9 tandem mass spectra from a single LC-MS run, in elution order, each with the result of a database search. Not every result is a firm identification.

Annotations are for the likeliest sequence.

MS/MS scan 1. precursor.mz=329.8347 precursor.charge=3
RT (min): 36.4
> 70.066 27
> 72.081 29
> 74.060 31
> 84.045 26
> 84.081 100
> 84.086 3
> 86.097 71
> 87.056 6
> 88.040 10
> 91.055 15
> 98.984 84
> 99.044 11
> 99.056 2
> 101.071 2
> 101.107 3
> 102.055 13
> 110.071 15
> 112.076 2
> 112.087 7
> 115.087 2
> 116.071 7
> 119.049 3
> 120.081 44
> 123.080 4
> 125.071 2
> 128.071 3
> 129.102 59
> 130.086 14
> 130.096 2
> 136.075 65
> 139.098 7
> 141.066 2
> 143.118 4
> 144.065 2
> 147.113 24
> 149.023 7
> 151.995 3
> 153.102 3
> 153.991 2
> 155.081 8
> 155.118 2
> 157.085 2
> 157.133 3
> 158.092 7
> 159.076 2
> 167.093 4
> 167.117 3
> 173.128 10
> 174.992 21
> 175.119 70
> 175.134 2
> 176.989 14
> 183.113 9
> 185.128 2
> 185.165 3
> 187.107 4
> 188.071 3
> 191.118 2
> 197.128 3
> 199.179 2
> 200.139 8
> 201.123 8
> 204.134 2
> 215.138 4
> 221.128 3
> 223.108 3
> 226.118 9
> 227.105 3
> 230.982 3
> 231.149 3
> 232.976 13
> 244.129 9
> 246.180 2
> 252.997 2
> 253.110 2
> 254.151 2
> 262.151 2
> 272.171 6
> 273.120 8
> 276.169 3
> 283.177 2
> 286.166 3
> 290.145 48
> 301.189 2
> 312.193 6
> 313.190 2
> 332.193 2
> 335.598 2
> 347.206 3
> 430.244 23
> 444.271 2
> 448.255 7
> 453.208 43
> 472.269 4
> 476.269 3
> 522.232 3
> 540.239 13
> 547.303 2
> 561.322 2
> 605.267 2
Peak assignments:
175.119: y1 +R
290.145: y2 +D
453.208: y3 +Y
227.105: y3++
540.239: y4 +S
200.139: b2 +KA
347.206: b3 +F
448.255: b4 +T
158.092: y1-NH3
273.120: y2-NH3
522.232: y4-H2O
183.113: b2-NH3
430.244: b4-H2O
101.107: a1
74.060: imm T
84.081: imm K-NH3
88.040: imm D
112.087: imm R-NH3
120.081: imm F
136.075: imm Y
Sequence: KAFTSYDR
How sure: 99%
Formula: C44H66N12O14
Error: +0.1 ppm
Observed mass: 986.482 Da

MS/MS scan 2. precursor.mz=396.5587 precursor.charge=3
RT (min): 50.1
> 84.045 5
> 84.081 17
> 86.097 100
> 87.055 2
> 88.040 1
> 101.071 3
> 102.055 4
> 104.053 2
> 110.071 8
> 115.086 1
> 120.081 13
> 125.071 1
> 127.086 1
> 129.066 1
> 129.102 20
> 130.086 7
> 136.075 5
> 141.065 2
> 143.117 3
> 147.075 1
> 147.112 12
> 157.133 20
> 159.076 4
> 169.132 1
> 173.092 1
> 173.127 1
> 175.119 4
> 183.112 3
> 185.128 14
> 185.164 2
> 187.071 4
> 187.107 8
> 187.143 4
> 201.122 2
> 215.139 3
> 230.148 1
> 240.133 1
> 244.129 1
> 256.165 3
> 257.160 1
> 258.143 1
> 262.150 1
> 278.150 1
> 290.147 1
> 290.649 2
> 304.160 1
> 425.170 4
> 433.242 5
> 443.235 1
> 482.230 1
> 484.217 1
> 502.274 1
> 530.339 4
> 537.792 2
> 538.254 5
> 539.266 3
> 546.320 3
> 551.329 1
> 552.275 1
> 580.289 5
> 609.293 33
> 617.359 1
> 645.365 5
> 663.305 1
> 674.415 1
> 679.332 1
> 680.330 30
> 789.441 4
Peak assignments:
147.112: y1 +K
433.242: y4 +GTQ
546.320: y5 +I
674.415: y6 +K
789.441: y7 +D
502.274: y9++ +DV
537.792: y10++ +A
185.128: b2 +LA
129.102: y1-H2O
130.086: y1-NH3
257.160: y2-H2O
258.143: y2-NH3
157.133: a2
141.065: GT-H2O internal
159.076: GT internal
187.071: AD internal
244.129: DK internal
84.045: imm Q-NH3
84.081: imm K-NH3
86.097: imm L/I
88.040: imm D
101.071: imm Q
Sequence: LADVDKIGTQK
How sure: 99%
Formula: C51H90N14O18
Error: -1.2 ppm
Observed mass: 1186.654 Da

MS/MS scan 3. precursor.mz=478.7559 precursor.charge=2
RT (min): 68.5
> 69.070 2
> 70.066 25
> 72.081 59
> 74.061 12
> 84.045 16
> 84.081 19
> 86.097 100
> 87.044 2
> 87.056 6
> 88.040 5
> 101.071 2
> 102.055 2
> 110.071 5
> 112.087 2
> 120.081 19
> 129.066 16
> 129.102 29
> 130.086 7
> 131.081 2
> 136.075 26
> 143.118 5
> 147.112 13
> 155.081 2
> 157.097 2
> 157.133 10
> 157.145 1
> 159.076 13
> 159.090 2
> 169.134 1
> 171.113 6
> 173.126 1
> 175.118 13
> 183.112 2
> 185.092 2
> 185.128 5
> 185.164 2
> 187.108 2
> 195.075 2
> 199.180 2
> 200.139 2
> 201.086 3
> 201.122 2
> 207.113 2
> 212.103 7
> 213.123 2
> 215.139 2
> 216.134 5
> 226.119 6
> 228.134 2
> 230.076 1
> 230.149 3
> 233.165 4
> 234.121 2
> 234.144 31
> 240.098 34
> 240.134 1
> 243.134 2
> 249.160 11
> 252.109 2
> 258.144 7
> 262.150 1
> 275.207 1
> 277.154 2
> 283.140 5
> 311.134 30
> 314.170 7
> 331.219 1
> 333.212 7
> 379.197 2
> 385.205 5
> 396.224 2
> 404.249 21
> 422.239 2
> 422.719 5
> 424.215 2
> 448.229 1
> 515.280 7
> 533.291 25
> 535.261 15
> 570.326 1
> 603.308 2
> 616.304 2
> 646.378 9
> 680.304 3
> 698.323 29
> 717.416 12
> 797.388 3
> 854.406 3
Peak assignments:
147.112: y1 +K
234.144: y2 +S
333.212: y3 +V
404.249: y4 +A
533.291: y5 +E
646.378: y6 +L
717.416: y7 +A
240.098: b2 +[Gln->pyro-Glu]-QQ
311.134: b3 +A
424.215: b4 +L
129.102: y1-H2O
130.086: y1-NH3
216.134: y2-H2O
515.280: y5-H2O
258.144: y5-H2O++
84.045: a1
212.103: a2
283.140: a3
396.224: a4
143.118: AV-CO internal
157.133: AL-CO internal
171.113: AV internal
185.128: AL internal
187.108: VS internal
201.086: EA internal
215.139: LE-CO internal
243.134: LE internal
314.170: ALE internal
385.205: ALEA internal
72.081: imm V
84.081: imm K-NH3
86.097: imm L/I
101.071: imm Q
102.055: imm E
Sequence: [Gln->pyro-Glu]-QQALEAVSK
How sure: 99%
Formula: C41H69N11O15
Error: -0.2 ppm
Observed mass: 955.497 Da

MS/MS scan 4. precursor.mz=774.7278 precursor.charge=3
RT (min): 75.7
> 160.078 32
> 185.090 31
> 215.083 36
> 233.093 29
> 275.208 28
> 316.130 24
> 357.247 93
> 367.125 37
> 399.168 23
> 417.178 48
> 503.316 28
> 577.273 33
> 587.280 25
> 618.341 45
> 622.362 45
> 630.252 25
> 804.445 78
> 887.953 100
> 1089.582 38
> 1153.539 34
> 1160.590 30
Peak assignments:
357.247: y3 +PLK
622.362: y6 +HGA
1089.582: y11
887.953: y18++
233.093: b2 +MT
215.083: b2-H2O
316.130: b3-H2O
417.178: b4-H2O
587.280: b6-H2O
Sequence: MTTTIGYGSLHAGSHSVHGAPLK
How sure: 60%
Competing matches: other - 40%
Observed mass: 2321.162 Da

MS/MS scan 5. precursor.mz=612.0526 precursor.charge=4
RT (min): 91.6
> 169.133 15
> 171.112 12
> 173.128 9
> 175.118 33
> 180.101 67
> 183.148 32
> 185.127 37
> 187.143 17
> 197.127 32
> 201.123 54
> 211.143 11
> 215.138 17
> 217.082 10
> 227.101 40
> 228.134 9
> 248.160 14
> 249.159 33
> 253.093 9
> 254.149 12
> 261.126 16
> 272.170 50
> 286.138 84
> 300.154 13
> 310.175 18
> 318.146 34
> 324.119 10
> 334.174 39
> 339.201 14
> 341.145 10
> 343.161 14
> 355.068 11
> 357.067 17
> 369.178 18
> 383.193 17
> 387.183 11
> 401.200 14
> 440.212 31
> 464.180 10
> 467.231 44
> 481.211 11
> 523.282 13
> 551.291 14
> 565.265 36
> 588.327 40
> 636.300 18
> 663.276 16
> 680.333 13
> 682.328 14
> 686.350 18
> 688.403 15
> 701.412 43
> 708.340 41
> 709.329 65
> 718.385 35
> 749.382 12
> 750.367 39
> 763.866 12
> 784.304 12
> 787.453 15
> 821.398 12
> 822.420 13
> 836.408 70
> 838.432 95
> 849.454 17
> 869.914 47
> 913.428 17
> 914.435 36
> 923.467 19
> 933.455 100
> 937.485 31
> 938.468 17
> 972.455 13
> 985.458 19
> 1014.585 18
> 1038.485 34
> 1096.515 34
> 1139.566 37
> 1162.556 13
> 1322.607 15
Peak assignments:
718.385: y6
938.468: y8 +GY
1162.556: y10 +SH
763.866: y14++
821.398: y15++ +D
869.914: y16++ +P
261.126: b2 +LM[Oxidation]
318.146: b3 +G
197.127: b2-CH4SO
254.149: b3-CH4SO
Sequence: LM[Oxidation]GLYLPDGGHLSHGYATENRK
How sure: 90%
Formula: C107H165N31O33S
Error: -3.8 ppm
Observed mass: 2444.181 Da

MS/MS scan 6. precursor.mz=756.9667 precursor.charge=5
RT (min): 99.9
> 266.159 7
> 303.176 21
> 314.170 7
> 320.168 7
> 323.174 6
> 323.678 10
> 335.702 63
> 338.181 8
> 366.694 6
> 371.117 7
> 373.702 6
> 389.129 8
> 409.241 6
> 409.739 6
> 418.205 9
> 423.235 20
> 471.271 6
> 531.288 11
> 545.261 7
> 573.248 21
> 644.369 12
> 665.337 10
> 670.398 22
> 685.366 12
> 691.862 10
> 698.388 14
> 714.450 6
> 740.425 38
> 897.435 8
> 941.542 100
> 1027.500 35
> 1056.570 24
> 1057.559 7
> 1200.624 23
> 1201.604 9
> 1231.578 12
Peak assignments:
670.398: y5
335.702: y5++
691.862: y11++
338.181: b3 +SLH
366.694: b6++ +KEH
423.235: b7++ +L
897.435: y7-NH3
320.168: b3-H2O
Sequence: SLHKEHLTEGGNM[Oxidation]AFHNHLNDFAHIEDPLERR
How sure: 60%
Competing matches: other - 40%
Observed mass: 3779.797 Da

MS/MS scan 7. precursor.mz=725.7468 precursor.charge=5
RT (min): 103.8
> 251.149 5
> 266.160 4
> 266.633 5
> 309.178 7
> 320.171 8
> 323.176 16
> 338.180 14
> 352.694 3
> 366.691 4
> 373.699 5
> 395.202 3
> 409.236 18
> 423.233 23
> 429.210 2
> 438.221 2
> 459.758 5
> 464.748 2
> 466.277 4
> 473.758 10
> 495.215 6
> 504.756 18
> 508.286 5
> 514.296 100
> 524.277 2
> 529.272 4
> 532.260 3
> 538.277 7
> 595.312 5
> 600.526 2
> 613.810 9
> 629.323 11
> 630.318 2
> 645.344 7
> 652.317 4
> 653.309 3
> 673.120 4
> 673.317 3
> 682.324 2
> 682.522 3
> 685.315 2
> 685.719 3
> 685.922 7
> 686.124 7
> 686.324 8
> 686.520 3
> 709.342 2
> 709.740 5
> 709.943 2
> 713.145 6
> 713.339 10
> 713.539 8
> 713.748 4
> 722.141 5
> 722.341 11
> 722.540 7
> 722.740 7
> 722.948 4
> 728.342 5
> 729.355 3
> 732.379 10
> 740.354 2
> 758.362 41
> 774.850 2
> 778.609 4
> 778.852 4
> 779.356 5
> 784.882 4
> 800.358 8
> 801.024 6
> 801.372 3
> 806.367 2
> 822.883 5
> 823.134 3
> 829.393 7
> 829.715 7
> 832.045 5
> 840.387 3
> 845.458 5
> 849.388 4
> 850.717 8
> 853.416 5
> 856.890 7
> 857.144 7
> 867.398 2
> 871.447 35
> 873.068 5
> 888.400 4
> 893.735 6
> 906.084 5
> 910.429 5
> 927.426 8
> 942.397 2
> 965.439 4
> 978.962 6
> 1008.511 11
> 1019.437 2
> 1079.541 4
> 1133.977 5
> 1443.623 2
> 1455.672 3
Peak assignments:
514.296: y4
629.323: y5 +D
758.362: y6 +E
871.447: y7 +I
1008.511: y8 +H
504.756: y8++
1079.541: y9 +A
613.810: y10++ +F
1455.672: y12 +ND
728.342: y12++
784.882: y13++ +L
853.416: y14++ +H
910.429: y15++ +N
978.962: y16++ +H
850.717: y22+++
893.735: y23+++ +E
927.426: y24+++ +T
685.719: y29^5
338.180: b3 +SLH
466.277: b4 +K
595.312: b5 +E
732.379: b6 +H
366.691: b6++
845.458: b7 +L
423.233: b7++
473.758: b8++ +T
538.277: b9++ +E
652.317: b12++ +GGN
686.324: b18+++
800.358: b21+++ +LND
849.388: b22+++ +F
873.068: b23+++ +A
740.354: y6-H2O
320.171: b3-H2O
464.748: b8-H2O++
529.272: b9-H2O++
722.141: prec-H2O^5
722.341: prec-NH3^5
251.149: LH internal
266.160: HK internal
395.202: HKE internal
495.215: HIED internal
508.286: LHKE internal
532.260: HKEH internal
685.922: y29^5 iso1
686.124: y29^5 iso2
722.540: prec-NH3^5 iso1
722.740: prec-NH3^5 iso2
Sequence: SLHKEHLTEGGNM[Oxidation]AFHNHLNDFAHIEDPLER
How sure: 99%
Formula: C157H234N48O50S
Error: +0.3 ppm
Observed mass: 3623.698 Da

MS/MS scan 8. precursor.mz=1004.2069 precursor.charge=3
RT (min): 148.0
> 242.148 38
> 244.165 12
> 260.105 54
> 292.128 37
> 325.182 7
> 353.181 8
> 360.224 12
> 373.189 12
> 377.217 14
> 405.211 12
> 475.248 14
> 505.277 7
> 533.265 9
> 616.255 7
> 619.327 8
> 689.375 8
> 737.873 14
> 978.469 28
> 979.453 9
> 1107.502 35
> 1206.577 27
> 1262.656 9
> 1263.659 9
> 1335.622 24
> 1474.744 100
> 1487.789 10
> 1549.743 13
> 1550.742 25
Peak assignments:
360.224: y3 +NVK
475.248: y4 +D
689.375: y6 +TI
978.469: y9 +SSD
1107.502: y10 +E
1206.577: y11 +V
1335.622: y12 +E
1549.743: y14 +TL
260.105: b2 +MQ
373.189: b3 +I
619.327: b5 +FV
242.148: QI internal
Sequence: MQIFVKTLTGKTITLEVESSDTIDNVK
How sure: 90%
Formula: C132H224N32O45S
Error: +1.5 ppm
Observed mass: 3009.599 Da

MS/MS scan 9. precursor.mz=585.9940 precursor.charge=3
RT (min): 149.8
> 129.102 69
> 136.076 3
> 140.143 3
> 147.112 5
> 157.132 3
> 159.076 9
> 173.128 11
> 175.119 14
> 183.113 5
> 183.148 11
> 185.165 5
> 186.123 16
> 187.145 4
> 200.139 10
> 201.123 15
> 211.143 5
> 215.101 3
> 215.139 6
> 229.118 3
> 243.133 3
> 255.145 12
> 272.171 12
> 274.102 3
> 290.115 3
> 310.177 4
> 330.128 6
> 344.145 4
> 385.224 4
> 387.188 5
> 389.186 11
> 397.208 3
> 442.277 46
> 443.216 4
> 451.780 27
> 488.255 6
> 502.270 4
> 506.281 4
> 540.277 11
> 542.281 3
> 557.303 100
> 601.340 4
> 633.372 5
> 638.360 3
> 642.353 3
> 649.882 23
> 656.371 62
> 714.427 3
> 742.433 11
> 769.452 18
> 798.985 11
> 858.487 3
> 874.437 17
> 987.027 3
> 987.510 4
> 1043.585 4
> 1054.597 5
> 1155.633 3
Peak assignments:
175.119: y1 +R
272.171: y2 +P
442.277: y4 +GI
557.303: y5 +D
656.371: y6 +V
769.452: y7 +L
1054.597: y10 +GDI
1155.633: y11 +T
201.123: b2 +VT
389.186: b4 +MG
488.255: b5 +V
601.340: b6 +I
874.437: b9 +TGD
987.510: b10 +I
255.145: y2-NH3
540.277: y5-NH3
638.360: y6-H2O
183.113: b2-H2O
173.128: a2
159.076: TG internal
183.148: IP-CO internal
187.145: IT-CO internal
211.143: IP internal
215.101: VD internal
215.139: IT internal
229.118: DI internal
274.102: TGD internal
290.115: TMG internal
387.188: ITGD internal
Sequence: VTMGVITGDILVDGIPR
How sure: 99%
Formula: C77H134N20O24S
Error: +0.1 ppm
Observed mass: 1754.960 Da

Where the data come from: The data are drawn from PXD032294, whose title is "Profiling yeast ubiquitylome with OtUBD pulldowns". Species of origin: Saccharomyces cerevisiae. Sample details: material: whole cell lysate, affinity pulldown eluate; medium: YPD; time: mid-exponential phase. Proteins were cut into peptides with trypsin. MS used: Q Exactive.